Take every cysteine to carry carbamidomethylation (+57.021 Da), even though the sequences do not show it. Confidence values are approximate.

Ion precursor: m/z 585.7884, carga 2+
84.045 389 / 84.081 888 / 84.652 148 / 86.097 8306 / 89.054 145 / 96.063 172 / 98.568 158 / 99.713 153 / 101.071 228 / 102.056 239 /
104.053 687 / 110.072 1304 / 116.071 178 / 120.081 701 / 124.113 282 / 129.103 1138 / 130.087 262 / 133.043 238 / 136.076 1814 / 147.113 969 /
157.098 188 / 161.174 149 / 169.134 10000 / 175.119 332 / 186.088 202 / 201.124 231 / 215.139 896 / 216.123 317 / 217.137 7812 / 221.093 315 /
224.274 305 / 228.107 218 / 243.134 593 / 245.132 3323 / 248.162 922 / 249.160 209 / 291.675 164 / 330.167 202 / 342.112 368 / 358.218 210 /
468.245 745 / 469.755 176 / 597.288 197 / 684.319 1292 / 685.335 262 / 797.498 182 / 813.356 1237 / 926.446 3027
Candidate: LMLESEGYTK
How sure: 0.99
Mods: none
Molecular formula: C51H83N11O18S
Calculated mass: 1169.5638 Da
Error: -1.3 ppm
Explained intensity: 68%
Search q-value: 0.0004
From protein: CRAL-TRIO domain-containing protein (SMACR_03703, A0A8S9A4I2)
Protein positions: 40-49
Neutral mass: 1169.562 Da
Residues the ladder does not order: L1-M2, G7-Y8
Identified fragments: y1 +K = 147.113, y2 +T = 248.162, y4 +GY = 468.245, y5 +E = 597.288, y6 +S = 684.319, y7 +E = 813.356, y8 +L = 926.446, b2 +LM = 245.132, b3 +L = 358.218, y1-H2O = 129.103, y1-NH3 = 130.087, a2 = 217.137, internal LE-CO = 215.139, internal GY = 221.093, internal LE = 243.134, internal LES = 330.167, imm. E-H2O = 84.045, imm. K-NH3 = 84.081, imm. L/I = 86.097, imm. E = 102.056, imm. M = 104.053, imm. Y = 136.076

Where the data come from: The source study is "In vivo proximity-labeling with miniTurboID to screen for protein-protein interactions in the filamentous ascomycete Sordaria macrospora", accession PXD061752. Organism: Sordaria macrospora. Cleavage enzyme: trypsin. Source instrument: Q Exactive HF. Processing: isotope clusters collapsed and converted to charge 1; other peaks left as measured.